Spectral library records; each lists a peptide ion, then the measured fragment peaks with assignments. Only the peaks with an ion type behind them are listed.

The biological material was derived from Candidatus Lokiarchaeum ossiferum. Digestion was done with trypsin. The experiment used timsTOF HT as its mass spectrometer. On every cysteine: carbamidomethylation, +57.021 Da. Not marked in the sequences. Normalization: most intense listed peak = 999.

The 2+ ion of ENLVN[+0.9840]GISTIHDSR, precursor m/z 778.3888
```
244.093 150 <b2>
329.178 118 <a3>
339.168 99 <b3-H2O>
357.173 233 <b3>
514.240 834 <y4>
600.292 209 <y11 2+>
610.286 163 <b6-H2O>
627.321 262 <y5>
628.293 136 <b6>
656.852 176 <y12 2+>
728.373 162 <y6>
769.394 138 <p-H2O 2+>
769.879 619 <p-NH3 2+>
815.397 999 <y7>
928.501 186 <y8>
985.510 693 <y9>
1100.540 766 <y10>
```
How sure: very high, 99%

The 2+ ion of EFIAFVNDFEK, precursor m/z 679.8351
```
249.121 278 <a2>
259.110 21 <b2-H2O>
263.104 22 <internal DF>
277.118 267 <b2>
329.143 50 <internal VND>
332.200 25 <internal FIA>
372.190 205 <b3-H2O>
390.203 76 <b3>
423.224 118 <y3>
443.224 45 <b4-H2O>
449.715 25 <y7 2+>
461.243 25 <b4>
476.212 24 <internal FVND>
538.253 87 <y4>
580.310 36 <a5>
590.302 34 <b5-H2O>
608.302 36 <b5>
635.272 69 <y5-NH3>
652.293 476 <y5>
707.377 21 <b6>
751.361 369 <y6>
898.432 785 <y7>
969.468 999 <y8>
1082.553 404 <y9>
```
How sure: very high, 99%